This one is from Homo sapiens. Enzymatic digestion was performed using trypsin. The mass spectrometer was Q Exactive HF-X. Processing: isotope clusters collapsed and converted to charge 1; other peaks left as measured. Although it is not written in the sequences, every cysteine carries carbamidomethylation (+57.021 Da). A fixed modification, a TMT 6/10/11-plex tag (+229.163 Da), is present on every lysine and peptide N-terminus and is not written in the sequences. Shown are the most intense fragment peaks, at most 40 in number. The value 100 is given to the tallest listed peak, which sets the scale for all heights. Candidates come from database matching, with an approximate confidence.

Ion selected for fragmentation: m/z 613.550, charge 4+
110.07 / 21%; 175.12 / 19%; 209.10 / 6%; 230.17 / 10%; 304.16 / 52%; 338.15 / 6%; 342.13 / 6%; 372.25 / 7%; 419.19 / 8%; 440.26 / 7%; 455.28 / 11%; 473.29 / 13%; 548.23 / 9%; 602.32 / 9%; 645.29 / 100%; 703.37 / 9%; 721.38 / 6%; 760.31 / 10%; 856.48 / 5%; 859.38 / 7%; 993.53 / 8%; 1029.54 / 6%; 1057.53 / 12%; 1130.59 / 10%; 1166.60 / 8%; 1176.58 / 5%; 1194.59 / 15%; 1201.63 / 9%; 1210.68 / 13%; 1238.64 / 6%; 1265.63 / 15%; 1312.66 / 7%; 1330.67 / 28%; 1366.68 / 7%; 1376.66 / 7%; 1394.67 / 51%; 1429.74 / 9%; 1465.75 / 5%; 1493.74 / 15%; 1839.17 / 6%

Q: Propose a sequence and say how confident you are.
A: {"AATM[Oxidation]TAAGHHAEVVVDPEDER": "99%"}

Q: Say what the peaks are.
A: 175.12 y1 | 304.16 y2 | 419.19 y3 | 548.23 y4 | 645.29 y5 | 760.31 y6 | 859.38 y7 | 372.25 b2 | 473.29 b3 | 721.38 b5 | 1057.53 b9 | 1194.59 b10 | 1265.63 b11 | 1394.67 b12 | 1493.74 b13 | 455.28 b3-H2O | 602.32 b4-H2O | 703.37 b5-H2O | 856.48 b8-CH4SO | 993.53 b9-CH4SO | 1130.59 b10-CH4SO | 1176.58 b10-H2O | 1201.63 b11-CH4SO | 1330.67 b12-CH4SO | 1376.66 b12-H2O | 1429.74 b13-CH4SO | 1029.54 a9 | 1166.60 a10 | 1366.68 a12 | 1465.75 a13 | 209.10 HA internal | 338.15 HAE internal | 342.13 DPE internal | 110.07 H immonium | 230.17 intact tag